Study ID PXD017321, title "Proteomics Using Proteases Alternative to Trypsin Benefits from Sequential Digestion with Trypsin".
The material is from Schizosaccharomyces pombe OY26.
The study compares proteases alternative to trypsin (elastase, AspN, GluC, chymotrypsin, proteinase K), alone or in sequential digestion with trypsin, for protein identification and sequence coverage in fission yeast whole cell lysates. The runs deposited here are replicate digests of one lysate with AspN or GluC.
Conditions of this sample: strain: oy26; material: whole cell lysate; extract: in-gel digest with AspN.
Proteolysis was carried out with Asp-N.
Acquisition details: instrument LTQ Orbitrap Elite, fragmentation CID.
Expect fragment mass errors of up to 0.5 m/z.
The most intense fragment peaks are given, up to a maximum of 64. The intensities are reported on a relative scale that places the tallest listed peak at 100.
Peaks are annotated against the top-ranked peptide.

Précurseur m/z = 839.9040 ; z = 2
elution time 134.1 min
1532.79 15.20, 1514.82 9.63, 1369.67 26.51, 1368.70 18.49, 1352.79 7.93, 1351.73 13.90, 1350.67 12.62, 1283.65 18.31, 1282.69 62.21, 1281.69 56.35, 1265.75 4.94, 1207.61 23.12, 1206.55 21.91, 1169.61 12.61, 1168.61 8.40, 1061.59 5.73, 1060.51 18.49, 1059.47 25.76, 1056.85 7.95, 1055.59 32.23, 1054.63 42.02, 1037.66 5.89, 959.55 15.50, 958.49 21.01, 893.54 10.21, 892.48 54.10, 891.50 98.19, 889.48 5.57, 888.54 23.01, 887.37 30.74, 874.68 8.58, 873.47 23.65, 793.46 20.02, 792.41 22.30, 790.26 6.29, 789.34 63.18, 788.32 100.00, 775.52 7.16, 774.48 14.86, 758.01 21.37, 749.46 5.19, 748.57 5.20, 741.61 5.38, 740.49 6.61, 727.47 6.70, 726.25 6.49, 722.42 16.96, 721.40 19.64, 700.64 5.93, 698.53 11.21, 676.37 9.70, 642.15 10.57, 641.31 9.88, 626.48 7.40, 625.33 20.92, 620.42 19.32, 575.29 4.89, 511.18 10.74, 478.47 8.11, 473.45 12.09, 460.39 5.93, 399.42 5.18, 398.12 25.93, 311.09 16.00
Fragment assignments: y2 +YE 311.09, y3 +S 398.12, y4 +I 511.18, y5 +N 625.33, y6 +Y 788.32, y7 +V 887.37, y8 +A 958.49, y9 +T 1059.47, y10 +F 1206.55, b4 473.45, b5 +F 620.42, b6 +T 721.40, b7 +A 792.41, b8 +V 891.50, b9 +Y 1054.63, b10 +N 1168.61, b11 +I 1281.69, b12 +S 1368.70, b7-H2O 774.48, b8-H2O 873.47, b12-H2O 1350.67, b12-NH3 1351.73, b13-NH3 1514.82, y5+i 626.48, b7-H2O+i 775.52, y6+i 789.34, b8+i 892.48, y8+i 959.55, b9+i 1055.59, y9+i 1060.51, b12-NH3+i 1352.79
Proposed sequence: DFPLFTAVYNISYE
Confidence: 99%
Mods: none | Theoretical neutral mass: 1677.7926 Da | Mass error: +0.5 ppm | Backbone bonds with an ion: 9 of 13 | Protein's organism: Schizosaccharomyces pombe | Measured neutral mass: 1677.793 Da | Order taken from the database: D1-L4, Y13-E14